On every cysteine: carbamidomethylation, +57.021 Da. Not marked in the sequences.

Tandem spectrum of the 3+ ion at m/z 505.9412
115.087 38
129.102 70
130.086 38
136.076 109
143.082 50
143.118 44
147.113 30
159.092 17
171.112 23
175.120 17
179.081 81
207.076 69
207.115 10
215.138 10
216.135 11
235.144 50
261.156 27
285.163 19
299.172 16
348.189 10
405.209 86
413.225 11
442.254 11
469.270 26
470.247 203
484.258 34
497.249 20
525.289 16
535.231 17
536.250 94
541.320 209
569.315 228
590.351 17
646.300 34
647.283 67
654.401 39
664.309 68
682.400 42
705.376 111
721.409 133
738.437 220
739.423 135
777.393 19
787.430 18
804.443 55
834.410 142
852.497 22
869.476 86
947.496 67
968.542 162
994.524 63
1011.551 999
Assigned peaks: 129.102 [y1-H2O]; 130.086 [y1-NH3]; 147.113 [y1]; 207.115 [b4²⁺]; 261.156 [y2]; 285.163 [b3]; 299.172 [internal GLQ]; 348.189 [y3]; 405.209 [y4]; 413.225 [b4]; 442.254 [a5]; 470.247 [b5]; 536.250 [y5]; 541.320 [a6]; 569.315 [b6]; 646.300 [y6-H2O]; 647.283 [y6-NH3]; 654.401 [a7]; 664.309 [y6]; 682.400 [b7]; 721.409 [b8-H2O]; 739.423 [b8]; 777.393 [y7]; 834.410 [y8]; 852.497 [b9]; 947.496 [y9]
Plausible peptides: {"RAGQGVIGLQMGSNK": "99%"}
Elemental formula: C62H110N22O20S
Error: +2.0 ppm
Intensity explained: 44%
Cleavages seen: 12 of 14
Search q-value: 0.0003
Protein: Transgelin (NEMVEDRAFT_v1g161196, A7RPC0)
Residues: 159-173
Taxon: Nematostella vectensis
Precursor neutral mass: 1514.802 Da
Order not fixed by the main ion series: R1-G3

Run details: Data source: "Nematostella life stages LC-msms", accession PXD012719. Derived from Nematostella vectensis. Cleavage enzyme: trypsin. Instrument: Q Exactive. Fragments with a clear isotope pattern were recalculated as singly charged ions.